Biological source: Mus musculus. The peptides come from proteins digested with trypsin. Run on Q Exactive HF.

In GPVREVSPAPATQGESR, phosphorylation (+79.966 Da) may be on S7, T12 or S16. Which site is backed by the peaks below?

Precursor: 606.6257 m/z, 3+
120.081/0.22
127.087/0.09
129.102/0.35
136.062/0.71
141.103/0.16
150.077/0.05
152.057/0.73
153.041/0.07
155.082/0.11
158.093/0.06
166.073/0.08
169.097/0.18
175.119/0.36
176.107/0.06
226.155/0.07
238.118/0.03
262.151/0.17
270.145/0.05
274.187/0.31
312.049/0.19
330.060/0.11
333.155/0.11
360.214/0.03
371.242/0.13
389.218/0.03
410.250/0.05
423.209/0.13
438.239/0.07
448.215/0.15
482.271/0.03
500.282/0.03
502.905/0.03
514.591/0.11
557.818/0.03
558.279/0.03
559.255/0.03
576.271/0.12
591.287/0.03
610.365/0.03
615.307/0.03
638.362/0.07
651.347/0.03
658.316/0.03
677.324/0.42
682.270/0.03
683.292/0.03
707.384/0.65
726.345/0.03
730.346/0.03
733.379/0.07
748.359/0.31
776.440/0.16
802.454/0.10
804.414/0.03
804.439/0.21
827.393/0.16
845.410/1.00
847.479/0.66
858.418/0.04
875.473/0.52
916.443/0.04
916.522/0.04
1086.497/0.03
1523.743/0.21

Localized to S7: GPVREVS(+79.97)PAPATQGESR. It is S7, and not T12, that fits y8(2+) at 423.209, y7 at 748.359 and y8 at 845.410. The signal assigned to y6 at 677.324, y7 at 748.359 and y8 at 845.410 is compatible with S7 and not with S16.

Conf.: very high
What each peak is:
175.119,y1
262.151,y2
448.215,y4
576.271,y5
677.324,y6
748.359,y7
845.410,y8
423.209,y8(2+)
916.443,y9
155.082,b2
410.250,b4
638.362,b6
158.093,y1-NH3
730.346,y7-H2O
827.393,y8-H2O
707.384,b7-H3PO4
804.439,b8-H3PO4
875.473,b9-H3PO4
438.239,b9-H3PO4(2+)
127.087,a2
226.155,a3
610.365,a6
141.103,internal PA-CO
169.097,internal PA
270.145,internal PAT
482.271,internal PVRE